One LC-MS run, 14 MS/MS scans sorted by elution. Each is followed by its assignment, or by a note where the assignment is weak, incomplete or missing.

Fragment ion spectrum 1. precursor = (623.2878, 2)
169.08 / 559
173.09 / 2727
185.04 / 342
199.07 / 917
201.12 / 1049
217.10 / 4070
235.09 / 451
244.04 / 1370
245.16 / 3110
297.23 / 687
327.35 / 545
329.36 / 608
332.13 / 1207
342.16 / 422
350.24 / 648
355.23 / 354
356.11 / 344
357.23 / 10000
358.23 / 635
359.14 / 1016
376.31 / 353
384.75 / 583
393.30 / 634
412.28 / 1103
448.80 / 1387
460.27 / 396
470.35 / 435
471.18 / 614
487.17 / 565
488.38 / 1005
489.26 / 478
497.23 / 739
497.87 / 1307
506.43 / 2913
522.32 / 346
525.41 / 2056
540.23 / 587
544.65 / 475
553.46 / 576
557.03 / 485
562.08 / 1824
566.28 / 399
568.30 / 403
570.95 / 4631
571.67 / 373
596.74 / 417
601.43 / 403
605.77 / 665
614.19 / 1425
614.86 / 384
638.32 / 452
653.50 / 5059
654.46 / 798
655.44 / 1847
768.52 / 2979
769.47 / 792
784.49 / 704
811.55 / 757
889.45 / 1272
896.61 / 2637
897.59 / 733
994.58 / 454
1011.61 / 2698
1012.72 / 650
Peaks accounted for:
ion	m/z
a2	173.09
b2	201.12
y2	235.09
a3	329.36
y3-H2O	332.13
y3	350.24
b3	357.23
b3 isotope	358.23
b8++	448.80
y4-H2O	460.27
b9++	506.43
b5	525.41
b10++ or y10-H2O++	570.95
p-H2O++	614.19
b6	653.50
b6 isotope	654.46
b7	768.52
b7 isotope	769.47
y8	889.45
b8	896.61
b8 isotope	897.59
b9-NH3	994.58
b9	1011.61
b9 isotope	1012.72
Proposed sequence: SLRPAQDQDES
Conf.: 0.99
Modified residues: none
Chemical formula: C49H80N16O22
Cleavages seen: 7 of 10
Protein's organism: Methylorubrum extorquens
Precursor neutral mass: 1244.561 Da
Residues whose order the peaks leave open: S1-L2, P4-A5, E10-S11

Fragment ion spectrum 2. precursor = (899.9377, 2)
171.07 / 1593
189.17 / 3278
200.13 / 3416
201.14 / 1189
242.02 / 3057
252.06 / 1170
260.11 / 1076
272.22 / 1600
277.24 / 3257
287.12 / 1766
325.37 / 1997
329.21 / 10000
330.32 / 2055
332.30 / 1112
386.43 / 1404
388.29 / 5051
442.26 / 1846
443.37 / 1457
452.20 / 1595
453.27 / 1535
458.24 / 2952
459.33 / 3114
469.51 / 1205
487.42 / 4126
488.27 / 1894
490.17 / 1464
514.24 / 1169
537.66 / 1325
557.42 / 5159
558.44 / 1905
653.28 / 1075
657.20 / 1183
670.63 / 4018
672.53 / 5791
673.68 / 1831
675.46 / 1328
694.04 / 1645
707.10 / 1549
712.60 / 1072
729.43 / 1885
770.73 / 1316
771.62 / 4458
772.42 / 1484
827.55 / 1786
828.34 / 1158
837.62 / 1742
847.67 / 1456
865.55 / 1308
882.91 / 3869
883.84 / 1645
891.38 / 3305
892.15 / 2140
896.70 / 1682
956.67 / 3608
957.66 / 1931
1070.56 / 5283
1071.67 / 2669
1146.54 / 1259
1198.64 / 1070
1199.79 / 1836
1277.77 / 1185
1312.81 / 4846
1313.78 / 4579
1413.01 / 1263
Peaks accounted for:
ion	m/z
b2-H2O	171.07
b2	189.17
b3	260.11
y2	272.22
y3	329.21
b4	388.29
y4	458.24
a5	459.33
b5	487.42
y5	557.42
y5 isotope	558.44
y12++	657.20
y6	672.53
y6 isotope	673.68
b7-NH3	712.60
b7	729.43
y14++	770.73
y7	771.62
y7 isotope	772.42
p-H2O++	891.38
y9	956.67
y9 isotope	957.66
y10	1070.56
y10 isotope	1071.67
y11	1198.64
y12	1312.81
y12 isotope	1313.78
Proposed sequence: TSAQVNQNGQVDVEGPR
Conf.: 0.99
Modified residues: none
Chemical formula: C72H119N25O29
Cleavages seen: 13 of 16
Protein's organism: Methylorubrum extorquens
Precursor neutral mass: 1797.861 Da
Residues whose order the peaks leave open: T1-S2, G9-Q10, P16-R17

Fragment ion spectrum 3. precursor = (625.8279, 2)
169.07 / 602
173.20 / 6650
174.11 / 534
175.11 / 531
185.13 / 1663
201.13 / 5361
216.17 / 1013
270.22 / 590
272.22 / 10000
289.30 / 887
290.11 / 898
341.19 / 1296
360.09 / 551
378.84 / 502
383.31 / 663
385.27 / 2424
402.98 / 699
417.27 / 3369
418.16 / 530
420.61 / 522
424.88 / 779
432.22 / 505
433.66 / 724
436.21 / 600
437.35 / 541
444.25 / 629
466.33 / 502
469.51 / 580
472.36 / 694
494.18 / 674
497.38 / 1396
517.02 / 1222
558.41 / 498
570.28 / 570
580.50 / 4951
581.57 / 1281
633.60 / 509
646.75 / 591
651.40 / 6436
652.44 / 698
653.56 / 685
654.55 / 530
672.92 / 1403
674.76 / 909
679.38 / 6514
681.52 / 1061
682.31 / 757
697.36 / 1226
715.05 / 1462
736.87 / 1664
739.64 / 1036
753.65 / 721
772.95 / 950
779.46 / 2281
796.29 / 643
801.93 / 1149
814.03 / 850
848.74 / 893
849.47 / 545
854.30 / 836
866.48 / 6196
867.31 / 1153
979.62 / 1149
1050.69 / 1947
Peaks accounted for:
ion	m/z
a2	173.20
b2	201.13
b3	272.22
y3	289.30
b4	385.27
y5	417.27
y5 isotope	418.16
a5	444.25
b5	472.36
y11-H2O++	517.02
y6	580.50
y6 isotope	581.57
y7	651.40
y7 isotope	652.44
y8	779.46
y9-NH3	849.47
y9	866.48
y9 isotope	867.31
y10	979.62
y11	1050.69
Proposed sequence: SIALSQAYGAGGR
Conf.: 0.99
Modified residues: none
Chemical formula: C53H87N17O18
Cleavages seen: 8 of 12
Protein's organism: Methylorubrum extorquens
Precursor neutral mass: 1249.641 Da
Residues whose order the peaks leave open: S1-I2, G9-A10, G11-R13

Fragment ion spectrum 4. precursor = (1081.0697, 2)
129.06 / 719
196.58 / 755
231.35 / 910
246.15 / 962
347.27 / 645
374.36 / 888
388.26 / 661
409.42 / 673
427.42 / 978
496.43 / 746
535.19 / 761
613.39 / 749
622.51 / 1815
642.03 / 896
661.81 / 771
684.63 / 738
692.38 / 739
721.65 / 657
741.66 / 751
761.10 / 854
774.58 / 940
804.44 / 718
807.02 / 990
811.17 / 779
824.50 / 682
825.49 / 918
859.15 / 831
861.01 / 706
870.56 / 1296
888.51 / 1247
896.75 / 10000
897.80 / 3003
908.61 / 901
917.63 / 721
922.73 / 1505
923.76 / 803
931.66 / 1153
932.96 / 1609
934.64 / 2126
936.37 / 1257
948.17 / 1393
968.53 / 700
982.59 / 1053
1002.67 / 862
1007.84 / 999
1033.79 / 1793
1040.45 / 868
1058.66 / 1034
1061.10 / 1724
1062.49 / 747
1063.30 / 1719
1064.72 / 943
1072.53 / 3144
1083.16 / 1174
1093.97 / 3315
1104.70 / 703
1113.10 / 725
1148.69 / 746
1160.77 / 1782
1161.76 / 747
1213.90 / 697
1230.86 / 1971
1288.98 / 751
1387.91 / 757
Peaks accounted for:
ion	m/z
y2	246.15
y3	347.27
y5	535.19
y6	622.51
y7	721.65
b7	774.58
y9	931.66
p-H2O++	1072.53
y11	1160.77
y11 isotope	1161.76
b11-NH3	1213.90
b11	1230.86
y13	1387.91
Proposed sequence: LKMQGSEQVQTPIVSSTTAR
Conf.: 0.90
Modified residues: none
Chemical formula: C90H157N27O32S
Cleavages seen: 8 of 19
Precursor neutral mass: 2160.125 Da
Residues whose order the peaks leave open: L1-E7, Q8-V9, Q10-T11, P12-I13, S16-T17, A19-R20

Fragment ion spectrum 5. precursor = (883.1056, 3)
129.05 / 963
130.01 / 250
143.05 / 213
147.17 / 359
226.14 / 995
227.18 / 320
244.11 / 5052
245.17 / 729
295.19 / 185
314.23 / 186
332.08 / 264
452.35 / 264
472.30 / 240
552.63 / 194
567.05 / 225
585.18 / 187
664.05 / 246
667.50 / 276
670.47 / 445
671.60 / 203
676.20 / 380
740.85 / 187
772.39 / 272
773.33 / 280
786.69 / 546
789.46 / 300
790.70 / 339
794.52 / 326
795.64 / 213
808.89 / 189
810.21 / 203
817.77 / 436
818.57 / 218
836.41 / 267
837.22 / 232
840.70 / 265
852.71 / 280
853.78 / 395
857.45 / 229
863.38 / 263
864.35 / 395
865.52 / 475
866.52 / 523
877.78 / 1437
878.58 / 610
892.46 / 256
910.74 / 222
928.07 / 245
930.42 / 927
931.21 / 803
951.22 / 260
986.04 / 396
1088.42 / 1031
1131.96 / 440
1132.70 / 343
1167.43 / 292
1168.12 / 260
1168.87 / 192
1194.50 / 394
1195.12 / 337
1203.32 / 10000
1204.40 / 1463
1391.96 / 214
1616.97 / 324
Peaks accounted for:
ion	m/z
y1-H2O	129.05
b2	143.05
y1	147.17
y2-H2O	226.14
y2	244.11
b4	314.23
b7-NH3	772.39
b7	789.46
y7	794.52
y7 isotope	795.64
y15++	817.77
y8	865.52
y17++	930.42
y10-H2O	1088.42
Proposed sequence: AAGNC(cam)WEPKPGFPEKIAGSKYDPK
Conf.: 0.90
Modified residues: carbamidomethylation on C5
Chemical formula: C120H179N31O35S
Cleavages seen: 8 of 23
Precursor neutral mass: 2646.295 Da
Residues whose order the peaks leave open: G3-N4, C5-E7, P8-K9, P10-I16, G18-D22

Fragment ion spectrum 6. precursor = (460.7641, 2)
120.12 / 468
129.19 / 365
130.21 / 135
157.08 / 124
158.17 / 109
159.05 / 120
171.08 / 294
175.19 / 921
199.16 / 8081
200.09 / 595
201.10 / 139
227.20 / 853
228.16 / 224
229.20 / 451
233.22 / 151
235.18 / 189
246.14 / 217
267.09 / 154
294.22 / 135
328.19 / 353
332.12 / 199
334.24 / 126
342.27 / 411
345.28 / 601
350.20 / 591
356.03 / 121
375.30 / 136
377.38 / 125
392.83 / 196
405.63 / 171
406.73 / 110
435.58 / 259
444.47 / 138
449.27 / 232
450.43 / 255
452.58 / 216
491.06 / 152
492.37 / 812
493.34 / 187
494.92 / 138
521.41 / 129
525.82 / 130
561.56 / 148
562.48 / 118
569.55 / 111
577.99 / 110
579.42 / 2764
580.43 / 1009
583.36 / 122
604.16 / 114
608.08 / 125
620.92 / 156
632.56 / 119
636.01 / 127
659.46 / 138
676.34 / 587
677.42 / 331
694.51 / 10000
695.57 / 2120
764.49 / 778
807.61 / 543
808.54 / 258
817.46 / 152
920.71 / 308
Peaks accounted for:
ion	m/z
immonium F	120.12
y1	175.19
a2	199.16
b2	227.20
y2-NH3	229.20
y2	246.14
y3-NH3	328.19
b3	342.27
y3	345.28
y4	492.37
y4 isotope	493.34
y5	579.42
y5 isotope	580.43
y6-H2O	676.34
y6	694.51
y6 isotope	695.57
y7	807.61
y7 isotope	808.54
Proposed sequence: LIDSFVAR
Conf.: 0.99
Modified residues: none
Chemical formula: C42H69N11O12
Cleavages seen: 7 of 7
Precursor neutral mass: 919.514 Da
Residues whose order the peaks leave open: none

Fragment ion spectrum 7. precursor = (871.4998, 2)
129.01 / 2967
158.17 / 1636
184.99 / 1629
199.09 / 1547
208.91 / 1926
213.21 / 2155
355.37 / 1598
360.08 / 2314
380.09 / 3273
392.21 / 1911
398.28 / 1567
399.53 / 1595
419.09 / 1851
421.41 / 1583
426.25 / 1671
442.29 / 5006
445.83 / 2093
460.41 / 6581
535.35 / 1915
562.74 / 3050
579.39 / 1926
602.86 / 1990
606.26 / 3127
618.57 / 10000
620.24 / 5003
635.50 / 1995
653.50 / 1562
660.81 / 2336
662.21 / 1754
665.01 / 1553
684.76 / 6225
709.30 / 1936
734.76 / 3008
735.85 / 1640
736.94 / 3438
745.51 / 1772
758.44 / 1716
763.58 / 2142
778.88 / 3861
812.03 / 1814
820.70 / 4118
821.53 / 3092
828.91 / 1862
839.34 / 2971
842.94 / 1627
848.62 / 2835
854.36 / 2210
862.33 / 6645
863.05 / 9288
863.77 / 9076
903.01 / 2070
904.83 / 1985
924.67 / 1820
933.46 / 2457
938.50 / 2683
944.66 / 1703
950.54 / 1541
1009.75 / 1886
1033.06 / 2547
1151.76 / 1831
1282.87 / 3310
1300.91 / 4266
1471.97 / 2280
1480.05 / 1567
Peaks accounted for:
ion	m/z
y1-NH3	158.17
b4	442.29
y4	460.41
p-H2O++	862.33
y9	944.66
b13	1282.87
y13	1300.91
b15-NH3	1480.05
Proposed sequence: RGIDLATAAAVKDITAR
Conf.: 0.60
Precursor neutral mass: 1740.985 Da

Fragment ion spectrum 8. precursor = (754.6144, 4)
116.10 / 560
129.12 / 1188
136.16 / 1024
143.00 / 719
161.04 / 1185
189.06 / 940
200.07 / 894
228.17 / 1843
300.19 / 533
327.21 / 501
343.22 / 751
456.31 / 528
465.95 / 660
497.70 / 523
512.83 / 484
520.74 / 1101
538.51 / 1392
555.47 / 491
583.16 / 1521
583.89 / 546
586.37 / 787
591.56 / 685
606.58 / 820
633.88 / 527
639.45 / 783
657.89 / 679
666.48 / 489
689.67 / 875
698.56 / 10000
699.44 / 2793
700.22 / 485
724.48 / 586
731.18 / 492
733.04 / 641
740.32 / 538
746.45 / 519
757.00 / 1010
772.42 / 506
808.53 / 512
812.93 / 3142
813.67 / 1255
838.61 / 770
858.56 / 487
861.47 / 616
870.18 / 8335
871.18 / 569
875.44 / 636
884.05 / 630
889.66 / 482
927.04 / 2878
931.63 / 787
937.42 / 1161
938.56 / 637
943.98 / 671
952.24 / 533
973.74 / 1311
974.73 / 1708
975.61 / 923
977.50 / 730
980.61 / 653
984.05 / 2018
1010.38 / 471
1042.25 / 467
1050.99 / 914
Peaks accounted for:
ion	m/z
y1-H2O	129.12
immonium Y	136.16
b2	189.06
b11++	583.16
y11++	606.58
b12++	639.45
b6	666.48
y13++	698.56
b8	838.61
y8-H2O	858.56
y16++	870.18
b9	937.42
b9 isotope	938.56
y9	973.74
y18-H2O++	974.73
Proposed sequence: STYGKEGDVLNLDIDPSTHPAWTGGEQK
Conf.: 0.90
Modified residues: none
Chemical formula: C131H199N35O47
Cleavages seen: 9 of 27
Protein's organism: Methylorubrum extorquens
Precursor neutral mass: 3014.428 Da
Residues whose order the peaks leave open: S1-T2, Y3-E6, G7-D8, L10-N11, D13-D15, P16-S17, T18-H19, P20-K28

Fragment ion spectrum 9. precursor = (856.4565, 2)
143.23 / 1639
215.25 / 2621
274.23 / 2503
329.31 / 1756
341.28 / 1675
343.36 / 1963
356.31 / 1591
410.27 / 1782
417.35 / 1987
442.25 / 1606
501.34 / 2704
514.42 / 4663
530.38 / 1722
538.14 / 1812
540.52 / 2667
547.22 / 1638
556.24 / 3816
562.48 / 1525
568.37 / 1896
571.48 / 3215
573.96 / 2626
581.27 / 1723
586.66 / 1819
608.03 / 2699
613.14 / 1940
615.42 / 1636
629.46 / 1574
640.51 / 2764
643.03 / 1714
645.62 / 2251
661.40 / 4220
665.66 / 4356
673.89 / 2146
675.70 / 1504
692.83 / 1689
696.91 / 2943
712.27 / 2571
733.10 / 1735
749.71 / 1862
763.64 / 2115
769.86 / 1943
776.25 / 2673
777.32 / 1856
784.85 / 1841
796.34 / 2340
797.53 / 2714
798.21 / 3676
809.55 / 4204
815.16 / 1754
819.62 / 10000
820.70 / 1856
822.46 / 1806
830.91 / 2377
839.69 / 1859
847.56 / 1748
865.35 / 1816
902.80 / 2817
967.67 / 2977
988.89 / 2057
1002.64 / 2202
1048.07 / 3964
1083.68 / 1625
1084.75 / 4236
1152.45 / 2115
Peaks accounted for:
ion	m/z
b2	215.25
y4	514.42
b5	530.38
b6	629.46
y13++	749.71
y14-H2O++	798.21
y7	819.62
y7 isotope	820.70
p-H2O++	847.56
y9	1083.68
Proposed sequence: VDADEVTYPAHILLR
Conf.: 0.85
Modified residues: none
Chemical formula: C77H122N20O24
Cleavages seen: 5 of 14
Precursor neutral mass: 1710.898 Da
Residues whose order the peaks leave open: V1-D2, A3-E5, T7-Y8, P9-H11, I12-R15

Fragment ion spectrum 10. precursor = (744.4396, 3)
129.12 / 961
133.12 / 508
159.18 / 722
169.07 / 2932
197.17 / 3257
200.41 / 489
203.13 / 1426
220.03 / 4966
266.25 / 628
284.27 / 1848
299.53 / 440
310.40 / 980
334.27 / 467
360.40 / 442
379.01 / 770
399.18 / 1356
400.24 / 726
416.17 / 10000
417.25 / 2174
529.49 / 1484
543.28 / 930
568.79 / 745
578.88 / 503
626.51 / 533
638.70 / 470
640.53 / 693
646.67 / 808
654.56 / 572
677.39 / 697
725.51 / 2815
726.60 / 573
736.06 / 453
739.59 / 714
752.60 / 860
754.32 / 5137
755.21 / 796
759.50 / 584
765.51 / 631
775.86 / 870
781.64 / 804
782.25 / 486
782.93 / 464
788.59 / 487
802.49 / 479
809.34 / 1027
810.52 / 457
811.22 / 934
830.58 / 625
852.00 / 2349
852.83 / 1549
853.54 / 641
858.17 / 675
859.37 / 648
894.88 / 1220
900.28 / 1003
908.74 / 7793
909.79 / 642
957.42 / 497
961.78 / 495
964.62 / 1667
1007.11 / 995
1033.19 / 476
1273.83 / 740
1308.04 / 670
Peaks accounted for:
ion	m/z
y1	133.12
y2-NH3	203.13
y2	220.03
b6++	334.27
y4-NH3	399.18
y4	416.17
y4 isotope	417.25
y5	529.49
y7	725.51
y7 isotope	726.60
b14++	754.32
y15++	782.93
b15++	802.49
b16++	852.00
b17++	908.74
b18++	957.42
b9	964.62
b19++	1007.11
Proposed sequence: AKPKIEAILKEEGVPVLPVSN
Conf.: 0.99
Modified residues: none
Chemical formula: C102H175N25O30
Cleavages seen: 9 of 20
Precursor neutral mass: 2230.297 Da
Residues whose order the peaks leave open: A1-E6, A7-L9, K10-V14

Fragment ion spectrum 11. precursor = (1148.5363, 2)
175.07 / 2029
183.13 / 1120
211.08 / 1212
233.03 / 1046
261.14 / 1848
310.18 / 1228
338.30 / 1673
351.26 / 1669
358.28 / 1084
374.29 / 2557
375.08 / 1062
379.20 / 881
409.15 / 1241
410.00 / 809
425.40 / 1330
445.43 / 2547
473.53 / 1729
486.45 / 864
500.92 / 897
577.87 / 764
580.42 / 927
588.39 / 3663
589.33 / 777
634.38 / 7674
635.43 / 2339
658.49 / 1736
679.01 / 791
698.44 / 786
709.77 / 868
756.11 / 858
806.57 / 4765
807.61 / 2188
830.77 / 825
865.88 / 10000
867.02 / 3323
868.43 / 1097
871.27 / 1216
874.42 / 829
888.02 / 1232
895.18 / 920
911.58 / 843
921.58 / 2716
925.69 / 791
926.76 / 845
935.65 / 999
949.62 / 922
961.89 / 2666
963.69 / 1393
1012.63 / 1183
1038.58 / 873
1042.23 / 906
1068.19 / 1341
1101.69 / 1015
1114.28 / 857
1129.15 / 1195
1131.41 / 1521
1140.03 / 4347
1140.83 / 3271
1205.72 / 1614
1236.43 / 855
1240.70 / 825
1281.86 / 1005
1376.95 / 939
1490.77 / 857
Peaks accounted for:
ion	m/z
y1	175.07
a2	233.03
b2	261.14
y2	338.30
b3	374.29
y3	409.15
a4	445.43
b4	473.53
b5	588.39
b5 isotope	589.33
y6	634.38
y6 isotope	635.43
y8	806.57
y8 isotope	807.61
y9	921.58
p-H2O++	1140.03
y12	1205.72
b14	1490.77
Proposed sequence: YPLVDGQGNFGNIDGDGPAAYR
Conf.: 0.99
Modified residues: none
Chemical formula: C101H146N28O34
Cleavages seen: 11 of 21
Protein's organism: Methylorubrum extorquens
Precursor neutral mass: 2295.058 Da
Residues whose order the peaks leave open: Y1-P2, G6-F10, G11-I13, G15-D16, G17-A19

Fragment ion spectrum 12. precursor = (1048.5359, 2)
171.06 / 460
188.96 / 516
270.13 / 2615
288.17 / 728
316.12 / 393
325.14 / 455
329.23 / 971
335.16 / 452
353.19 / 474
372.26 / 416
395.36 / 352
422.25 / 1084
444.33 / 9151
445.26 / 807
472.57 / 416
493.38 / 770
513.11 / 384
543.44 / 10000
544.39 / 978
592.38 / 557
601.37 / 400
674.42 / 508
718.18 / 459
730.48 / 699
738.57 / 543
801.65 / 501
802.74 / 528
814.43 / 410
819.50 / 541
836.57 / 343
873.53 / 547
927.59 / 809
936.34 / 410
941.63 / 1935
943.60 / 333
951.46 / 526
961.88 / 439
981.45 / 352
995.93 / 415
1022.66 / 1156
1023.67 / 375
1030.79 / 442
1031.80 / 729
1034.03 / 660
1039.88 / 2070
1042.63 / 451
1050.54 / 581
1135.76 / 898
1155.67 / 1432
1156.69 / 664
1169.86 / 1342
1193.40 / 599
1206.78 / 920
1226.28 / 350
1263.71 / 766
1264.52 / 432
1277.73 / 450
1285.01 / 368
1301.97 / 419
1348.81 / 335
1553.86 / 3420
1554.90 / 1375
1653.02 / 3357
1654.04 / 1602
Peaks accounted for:
ion	m/z
b3	329.23
b4	444.33
b4 isotope	445.26
y5	543.44
y5 isotope	544.39
b9	927.59
y9	941.63
b10-H2O	1022.66
p-H2O++	1039.88
b11	1155.67
b11 isotope	1156.69
y11	1169.86
b15	1553.86
b15 isotope	1554.90
y16	1653.02
y16 isotope	1654.04
Proposed sequence: RGDDPSALDLDLGLDPIGTR
Conf.: 0.90
Modified residues: none
Chemical formula: C88H146N26O33
Cleavages seen: 5 of 19
Precursor neutral mass: 2095.057 Da
Residues whose order the peaks leave open: R1-D3, P5-D9, L10-D11, L12-D15, P16-R20

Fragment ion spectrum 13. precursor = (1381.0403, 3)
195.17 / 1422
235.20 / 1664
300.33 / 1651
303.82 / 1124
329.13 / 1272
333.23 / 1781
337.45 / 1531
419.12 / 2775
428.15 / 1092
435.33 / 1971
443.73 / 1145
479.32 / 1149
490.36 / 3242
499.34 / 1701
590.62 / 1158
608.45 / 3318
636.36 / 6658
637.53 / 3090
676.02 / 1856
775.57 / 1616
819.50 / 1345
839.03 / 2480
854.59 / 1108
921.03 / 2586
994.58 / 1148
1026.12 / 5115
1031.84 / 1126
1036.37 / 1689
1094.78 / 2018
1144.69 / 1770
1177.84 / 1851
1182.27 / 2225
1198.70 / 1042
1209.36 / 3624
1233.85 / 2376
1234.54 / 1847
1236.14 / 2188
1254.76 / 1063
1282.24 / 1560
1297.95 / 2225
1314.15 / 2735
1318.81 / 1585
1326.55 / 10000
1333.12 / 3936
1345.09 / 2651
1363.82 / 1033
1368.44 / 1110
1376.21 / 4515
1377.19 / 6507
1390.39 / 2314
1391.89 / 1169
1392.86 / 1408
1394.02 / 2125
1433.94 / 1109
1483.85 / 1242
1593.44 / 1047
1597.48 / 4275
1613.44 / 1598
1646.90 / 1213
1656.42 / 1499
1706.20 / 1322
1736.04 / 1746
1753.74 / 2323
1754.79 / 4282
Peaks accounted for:
ion	m/z
b3	300.33
y4	419.12
y5	490.36
b6	499.34
a7	608.45
b7	636.36
b7 isotope	637.53
b12	1177.84
y24++	1297.95
a14	1363.82
b28++	1390.39
b14	1391.89
y33++	1753.74
Proposed sequence: AIDAAGHPALLFVDGVSSIGSLPFKADEWKVDC(cam)AIAGSQK
Conf.: 0.90
Modified residues: carbamidomethylation on C33
Chemical formula: C186H290N48O57S
Cleavages seen: 9 of 39
Precursor neutral mass: 4140.099 Da
Residues whose order the peaks leave open: A1-D3, A4-G6, P8-F12, V13-D14, G15-V16, S17-E28, W29-I35, G37-K40

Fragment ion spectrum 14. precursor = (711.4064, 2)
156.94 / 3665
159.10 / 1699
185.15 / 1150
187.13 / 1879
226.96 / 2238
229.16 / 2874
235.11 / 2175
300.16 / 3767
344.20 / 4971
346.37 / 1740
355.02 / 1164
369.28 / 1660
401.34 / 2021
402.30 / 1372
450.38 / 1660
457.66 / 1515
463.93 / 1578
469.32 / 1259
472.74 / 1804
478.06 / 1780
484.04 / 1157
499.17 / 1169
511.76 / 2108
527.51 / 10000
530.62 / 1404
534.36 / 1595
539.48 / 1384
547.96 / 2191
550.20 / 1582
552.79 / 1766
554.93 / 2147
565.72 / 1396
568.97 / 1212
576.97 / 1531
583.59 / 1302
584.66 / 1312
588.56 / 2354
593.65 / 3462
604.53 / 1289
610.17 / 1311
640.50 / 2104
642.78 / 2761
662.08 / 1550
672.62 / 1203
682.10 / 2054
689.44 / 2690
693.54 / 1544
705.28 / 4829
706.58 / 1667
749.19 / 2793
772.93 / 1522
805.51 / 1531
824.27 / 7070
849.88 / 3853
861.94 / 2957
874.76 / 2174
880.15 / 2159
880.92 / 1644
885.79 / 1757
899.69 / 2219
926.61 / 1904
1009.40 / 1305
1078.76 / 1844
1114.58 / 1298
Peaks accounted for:
ion	m/z
a2	156.94
b2	185.15
b3	300.16
y5	527.51
y6	640.50
y8	874.76
Proposed sequence: ALDFTSFIPGLIK
Conf.: 0.90
Modified residues: none
Chemical formula: C69H108N14O18
Cleavages seen: 5 of 12
Precursor neutral mass: 1420.798 Da
Residues whose order the peaks leave open: A1-L2, F4-T5, S6-F7, P9-K13

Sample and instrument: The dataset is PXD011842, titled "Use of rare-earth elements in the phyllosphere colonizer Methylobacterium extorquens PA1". This one is from Methylorubrum extorquens PA1. The sample: strain: PA1; material: bacterial cells. Protease used: trypsin. Instrument: Orbitrap Fusion, HCD. Fragment tolerance: 0.5 m/z.